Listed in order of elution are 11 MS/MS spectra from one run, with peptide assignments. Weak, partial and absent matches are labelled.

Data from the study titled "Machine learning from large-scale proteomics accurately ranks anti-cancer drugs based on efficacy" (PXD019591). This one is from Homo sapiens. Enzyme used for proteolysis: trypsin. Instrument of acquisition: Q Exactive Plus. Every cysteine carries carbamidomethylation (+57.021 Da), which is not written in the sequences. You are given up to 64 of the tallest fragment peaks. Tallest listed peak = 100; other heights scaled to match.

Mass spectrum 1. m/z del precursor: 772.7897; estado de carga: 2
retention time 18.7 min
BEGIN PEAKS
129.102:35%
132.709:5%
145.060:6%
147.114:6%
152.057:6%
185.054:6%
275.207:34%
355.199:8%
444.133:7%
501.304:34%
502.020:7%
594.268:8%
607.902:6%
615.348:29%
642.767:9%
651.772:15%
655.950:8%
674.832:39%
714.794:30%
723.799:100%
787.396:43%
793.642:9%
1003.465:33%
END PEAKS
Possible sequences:
1) GSDS(+79.97)DSEGDNPEKK [95%]
Precursor error: -1.7 ppm
Intensity explained: 74%
Measured neutral mass: 1543.565 Da
Peak annotations:
ion	m/z
parent-H3PO4++	723.799
y7	787.396
y1-H2O	129.102
y4	501.304
y2	275.207
y9	1003.465
y5	615.348
y12-H3PO4++	651.772
PEK internal	355.199
y11-H3PO4++	594.268
b5-H3PO4	444.133
y1	147.114
b2	145.060

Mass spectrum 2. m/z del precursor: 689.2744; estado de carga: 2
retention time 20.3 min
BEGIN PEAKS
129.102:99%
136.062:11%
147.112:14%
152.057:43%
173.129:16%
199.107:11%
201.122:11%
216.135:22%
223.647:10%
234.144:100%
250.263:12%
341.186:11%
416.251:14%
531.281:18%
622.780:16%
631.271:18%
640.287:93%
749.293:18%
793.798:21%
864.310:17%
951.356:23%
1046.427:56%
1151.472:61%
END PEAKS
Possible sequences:
1) KSLSDSES(+79.97)DDSK [50%]
2) KSLSDS(+79.97)ESDDSK [45%]
Measured neutral mass: 1376.534 Da
Peak annotations for the first candidate:
ion	m/z
y2	234.144
y1-H2O	129.102
parent-H3PO4++	640.287
y11-H3PO4	1151.472
b10-H3PO4	1046.427
y9-H3PO4	951.356
b2	216.135
b5	531.281
y7-H3PO4	749.293
y8-H3PO4	864.310
SL-CO internal	173.129
b4	416.251
y1	147.112
SL internal	201.122
b2-NH3	199.107

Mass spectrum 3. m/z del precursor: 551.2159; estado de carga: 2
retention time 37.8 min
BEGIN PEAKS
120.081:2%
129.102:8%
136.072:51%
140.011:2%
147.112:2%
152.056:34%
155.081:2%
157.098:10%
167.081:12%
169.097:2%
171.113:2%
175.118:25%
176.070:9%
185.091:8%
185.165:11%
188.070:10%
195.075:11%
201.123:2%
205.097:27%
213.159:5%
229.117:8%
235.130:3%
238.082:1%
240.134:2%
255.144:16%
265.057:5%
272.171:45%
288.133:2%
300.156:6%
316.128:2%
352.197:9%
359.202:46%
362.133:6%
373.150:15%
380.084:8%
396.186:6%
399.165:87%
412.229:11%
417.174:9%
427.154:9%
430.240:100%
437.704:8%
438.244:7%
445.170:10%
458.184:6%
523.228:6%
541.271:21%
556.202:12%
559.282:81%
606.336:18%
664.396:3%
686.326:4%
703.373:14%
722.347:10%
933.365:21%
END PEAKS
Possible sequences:
1) (-17.03)-QT(+79.97)SYEASPR [85%]
2) (-17.03)-QTS(+79.97)YEASPR [10%]
Precursor error: -0.3 ppm
Intensity explained: 50%
Measured neutral mass: 1100.417 Da
Peak annotations for the first candidate:
ion	m/z
y4	430.240
y5	559.282
y3	359.202
y2	272.171
y1	175.118
y5-H2O	541.271
y2-NH3	255.144
SP-H2O internal	167.081
b2-H3PO4	195.075
y4-H2O	412.229
b4-H3PO4	445.170
y6	722.347
SP-CO internal	157.098
SP internal	185.091
b3	380.084
y7-H2O++	396.186
a2	265.057

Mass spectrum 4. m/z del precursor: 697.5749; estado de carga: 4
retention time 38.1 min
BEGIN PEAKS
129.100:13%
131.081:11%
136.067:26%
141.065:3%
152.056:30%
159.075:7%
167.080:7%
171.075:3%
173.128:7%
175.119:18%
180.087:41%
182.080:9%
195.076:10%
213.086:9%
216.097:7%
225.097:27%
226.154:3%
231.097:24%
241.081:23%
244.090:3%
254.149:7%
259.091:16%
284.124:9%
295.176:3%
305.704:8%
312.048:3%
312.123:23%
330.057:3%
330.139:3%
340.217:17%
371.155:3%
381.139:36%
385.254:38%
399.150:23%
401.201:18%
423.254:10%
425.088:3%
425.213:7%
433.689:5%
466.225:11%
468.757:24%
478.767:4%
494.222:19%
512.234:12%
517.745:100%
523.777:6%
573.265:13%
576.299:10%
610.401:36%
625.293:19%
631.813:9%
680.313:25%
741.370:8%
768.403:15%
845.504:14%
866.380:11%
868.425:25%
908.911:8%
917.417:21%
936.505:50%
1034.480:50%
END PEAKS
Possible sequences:
1) EEASLLSHSPGTSNQSQPCS(+79.97)PKPIR [90%]
Precursor error: +0.4 ppm
Intensity explained: 65%
Measured neutral mass: 2786.270 Da
Peak annotations:
ion	m/z
y8++	517.745
y8-H3PO4	936.505
y8	1034.480
y3	385.254
y5	610.401
SH internal	225.097
y11-H2O++	680.313
y16-H3PO4++	868.425
y8-H3PO4++	468.757
a2	231.097
b2-H2O	241.081
b4-H2O	399.150
y16++	917.417
y10++	625.293
EASL internal	401.201
y1	175.119
y6-H3PO4++	340.217
b2	259.091
y9-NH3++	573.265
b5-H2O	512.234
AS-CO internal	131.081
y10-H3PO4++	576.299
y5++	305.704
y16-NH3++	908.911
AS internal	159.075
QS internal	216.097
LSHS internal	425.213
PCS(+79.97) internal	425.088
PK internal	226.154
AS-H2O internal	141.065
SNQ internal	330.139

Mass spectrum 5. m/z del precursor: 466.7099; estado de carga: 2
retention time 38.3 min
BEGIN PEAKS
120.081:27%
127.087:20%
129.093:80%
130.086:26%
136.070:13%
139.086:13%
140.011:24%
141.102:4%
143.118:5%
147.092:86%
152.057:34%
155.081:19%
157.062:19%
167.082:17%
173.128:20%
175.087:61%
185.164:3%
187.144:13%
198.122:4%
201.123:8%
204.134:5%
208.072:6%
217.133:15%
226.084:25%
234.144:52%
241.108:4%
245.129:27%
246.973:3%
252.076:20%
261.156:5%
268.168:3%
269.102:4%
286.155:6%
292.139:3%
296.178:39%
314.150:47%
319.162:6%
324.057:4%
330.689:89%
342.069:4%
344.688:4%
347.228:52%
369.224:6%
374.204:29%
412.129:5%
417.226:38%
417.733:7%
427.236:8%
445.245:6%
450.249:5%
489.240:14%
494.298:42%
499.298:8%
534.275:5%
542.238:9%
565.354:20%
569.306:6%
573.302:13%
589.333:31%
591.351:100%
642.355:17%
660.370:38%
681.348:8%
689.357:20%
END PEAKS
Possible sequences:
1) SSS(+79.97)PFLSK [85%]
2) SS(+79.97)SPFLSK [10%]
Precursor error: +0.0 ppm
Intensity explained: 39%
Measured neutral mass: 931.405 Da
Peak annotations for the first candidate:
ion	m/z
y5	591.351
y6-H3PO4++	330.689
y2	234.144
y3	347.228
y4	494.298
y5++	296.178
y6-H3PO4	660.370
y7-H3PO4++	374.204
imm F	120.081
y1-NH3	130.086
b2-H2O	157.062
PFLS internal	445.245
S(+79.97)PF internal	412.129
b3	342.069
b3-H2O	324.057

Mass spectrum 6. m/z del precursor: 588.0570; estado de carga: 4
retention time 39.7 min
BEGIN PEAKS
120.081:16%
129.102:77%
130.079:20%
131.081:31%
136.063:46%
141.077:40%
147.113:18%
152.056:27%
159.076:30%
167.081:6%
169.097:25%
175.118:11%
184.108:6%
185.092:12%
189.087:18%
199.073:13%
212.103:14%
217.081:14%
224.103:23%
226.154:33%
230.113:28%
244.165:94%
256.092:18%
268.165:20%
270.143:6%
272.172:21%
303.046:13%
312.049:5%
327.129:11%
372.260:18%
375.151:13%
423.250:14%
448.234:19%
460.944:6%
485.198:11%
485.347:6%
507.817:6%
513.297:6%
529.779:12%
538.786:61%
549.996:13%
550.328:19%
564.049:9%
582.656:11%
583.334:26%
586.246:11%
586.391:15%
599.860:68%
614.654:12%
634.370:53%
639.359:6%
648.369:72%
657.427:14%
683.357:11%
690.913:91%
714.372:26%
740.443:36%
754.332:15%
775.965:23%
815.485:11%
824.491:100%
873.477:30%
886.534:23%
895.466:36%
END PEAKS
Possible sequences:
1) GTDTQTPAVLS(+79.97)PSKTQATLKPK [98%]
Precursor error: +0.0 ppm
Intensity explained: 63%
Measured neutral mass: 2348.199 Da
Peak annotations:
ion	m/z
y16-H3PO4++	824.491
y2	244.165
y13-H3PO4++	690.913
y1-H2O	129.102
y11++	599.860
y12-H3PO4++	634.370
y14-H3PO4++	740.443
y2-H2O	226.154
a2	131.081
y16++	873.477
b2	159.076
TQ internal	230.113
PA internal	169.097
y15-H3PO4++	775.965
y8	886.534
PAV internal	268.165
TD-CO internal	189.087
y1	147.113
y3	372.260
b3-H2O	256.092
b8-H2O	754.332
y5	586.391
TD internal	217.081
y6	657.427
TQ-H2O internal	212.103
b4	375.151
TD-H2O internal	199.073
PS internal	185.092
b5-H2O	485.198
y16+++	582.656
y12++	683.357
b6-H2O	586.246
y4	485.347
PS-H2O internal	167.081
TPA internal	270.143
y9++	507.817

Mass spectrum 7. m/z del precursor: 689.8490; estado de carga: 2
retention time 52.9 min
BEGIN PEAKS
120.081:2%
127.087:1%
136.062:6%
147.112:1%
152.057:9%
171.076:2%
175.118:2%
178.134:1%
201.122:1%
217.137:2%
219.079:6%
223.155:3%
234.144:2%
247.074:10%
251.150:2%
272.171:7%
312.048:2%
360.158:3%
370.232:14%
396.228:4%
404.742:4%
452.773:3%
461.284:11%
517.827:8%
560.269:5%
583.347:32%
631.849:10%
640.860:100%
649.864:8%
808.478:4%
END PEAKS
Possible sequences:
1) DMLLS(+79.97)PTLRPR [98%]
Precursor error: -0.4 ppm
Intensity explained: 76%
Measured neutral mass: 1377.683 Da
Peak annotations:
ion	m/z
parent-H3PO4++	640.860
y10-H3PO4++	583.347
y6++	370.232
y8-H3PO4++	461.284
b2	247.074
y9-H3PO4++	517.827
y2	272.171
a2	219.079
y7-H3PO4	808.478
y7-H3PO4++	404.742
b3	360.158
y1	175.118

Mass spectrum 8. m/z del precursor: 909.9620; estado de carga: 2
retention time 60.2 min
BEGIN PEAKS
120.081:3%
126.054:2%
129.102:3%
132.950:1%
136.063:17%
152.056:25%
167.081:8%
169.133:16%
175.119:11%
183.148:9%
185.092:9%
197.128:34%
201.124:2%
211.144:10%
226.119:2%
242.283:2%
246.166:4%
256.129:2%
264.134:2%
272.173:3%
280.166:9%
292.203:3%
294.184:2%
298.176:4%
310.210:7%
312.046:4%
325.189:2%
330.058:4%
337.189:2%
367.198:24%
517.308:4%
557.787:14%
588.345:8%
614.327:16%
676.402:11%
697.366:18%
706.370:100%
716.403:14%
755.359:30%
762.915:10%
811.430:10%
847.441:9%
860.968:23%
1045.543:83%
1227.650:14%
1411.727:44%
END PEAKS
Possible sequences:
1) VPLPSLS(+79.97)PTMQAGTIAR [99%]
Precursor error: -0.9 ppm
Intensity explained: 79%
Measured neutral mass: 1817.909 Da
Peak annotations:
ion	m/z
y14-H3PO4++	706.370
y10	1045.543
y14-H3PO4	1411.727
b2	197.128
y14++	755.359
parent-H3PO4++	860.968
a2	169.133
y12-H3PO4++	614.327
y7	716.403
y12-H3PO4	1227.650
y11-H3PO4++	557.787
b7-H3PO4	676.402
y1	175.119
y15-H3PO4++	762.915
PL internal	211.144
y8	847.441
PS internal	185.092
LPS-H2O internal	280.166
PL-CO internal	183.148
PS-H2O internal	167.081
y6	588.345
b3	310.210
y5	517.308
LPS internal	298.176
b3-H2O	292.203
SL internal	201.124

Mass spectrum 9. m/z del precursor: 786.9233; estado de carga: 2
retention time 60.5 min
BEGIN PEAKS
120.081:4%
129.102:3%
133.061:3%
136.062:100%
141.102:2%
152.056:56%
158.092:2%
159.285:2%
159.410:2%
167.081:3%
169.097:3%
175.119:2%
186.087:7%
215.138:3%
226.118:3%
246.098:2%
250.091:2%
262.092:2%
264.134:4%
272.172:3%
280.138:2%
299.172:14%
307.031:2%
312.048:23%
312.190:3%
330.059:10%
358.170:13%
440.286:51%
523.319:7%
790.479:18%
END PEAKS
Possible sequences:
1) NALTTLAGPLT(+79.97)PPVK [90%]
Precursor error: -0.2 ppm
Intensity explained: 30%
Measured neutral mass: 1571.832 Da
Peak annotations:
ion	m/z
y4	440.286
y8-H3PO4	790.479
b3	299.172
y5-H3PO4	523.319
b2	186.087
AGP internal	226.118
y1-H2O	129.102
a2	158.092

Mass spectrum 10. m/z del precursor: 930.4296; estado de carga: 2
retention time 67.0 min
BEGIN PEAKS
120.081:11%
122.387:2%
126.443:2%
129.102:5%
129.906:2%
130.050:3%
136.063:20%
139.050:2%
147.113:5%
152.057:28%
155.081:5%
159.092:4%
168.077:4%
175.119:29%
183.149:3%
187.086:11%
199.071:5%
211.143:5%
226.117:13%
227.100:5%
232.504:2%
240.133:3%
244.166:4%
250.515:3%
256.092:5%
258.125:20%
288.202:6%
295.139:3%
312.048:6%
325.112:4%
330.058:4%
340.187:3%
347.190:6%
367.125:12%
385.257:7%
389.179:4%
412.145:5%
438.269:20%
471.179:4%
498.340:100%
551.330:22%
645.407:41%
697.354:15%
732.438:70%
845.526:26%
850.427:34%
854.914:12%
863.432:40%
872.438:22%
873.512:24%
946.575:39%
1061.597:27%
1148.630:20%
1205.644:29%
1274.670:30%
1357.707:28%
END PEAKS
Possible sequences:
1) QGSNTS(+79.97)GSDTLSFPLLR [98%]
Precursor error: -0.8 ppm
Intensity explained: 52%
Measured neutral mass: 1858.845 Da
Peak annotations:
ion	m/z
y4	498.340
y6	732.438
y5	645.407
y8	946.575
y12-H3PO4	1274.670
y11	1205.644
y1	175.119
y9	1061.597
y7	845.526
y10	1148.630
imm F	120.081
y2	288.202
PL internal	211.143
b3-NH3	256.092
b5-NH3	471.179
b2-H2O	168.077
PL-CO internal	183.149

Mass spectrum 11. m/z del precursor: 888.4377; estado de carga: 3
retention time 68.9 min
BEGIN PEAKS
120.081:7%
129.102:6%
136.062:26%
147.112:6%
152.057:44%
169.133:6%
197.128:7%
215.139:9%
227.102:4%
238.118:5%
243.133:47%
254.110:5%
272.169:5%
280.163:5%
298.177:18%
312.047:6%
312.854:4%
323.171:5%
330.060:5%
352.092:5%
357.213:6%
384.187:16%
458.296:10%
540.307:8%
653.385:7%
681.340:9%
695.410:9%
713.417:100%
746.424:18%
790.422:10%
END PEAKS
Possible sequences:
1) IEIPVTPTGQS(+79.97)VPSS(+79.97)PSIPGTPTLK [35%]
2) IEIPVTPTGQSVPS(+79.97)S(+79.97)PSIPGTPTLK [10%]
3) IEIPVTPT(+79.97)GQSVPSS(+79.97)PSIPGTPTLK [10%]
4) IEIPVTPTGQS(+79.97)VPSSPS(+79.97)IPGTPTLK [5%]
5) other [40%]
Measured neutral mass: 2662.291 Da
Peak annotations for the first candidate:
ion	m/z
y7	713.417
b2	243.133
PVT internal	298.177
PTGQ internal	384.187
y4	458.296
y7-H2O	695.410
a2	215.139
y13++	681.340
y11-H3PO4++	540.307
b6	653.385
PV internal	197.128
PV-CO internal	169.133
y1-H2O	129.102
y1	147.112
y7++	357.213
PSS(+79.97) internal	352.092
PVT-H2O internal	280.163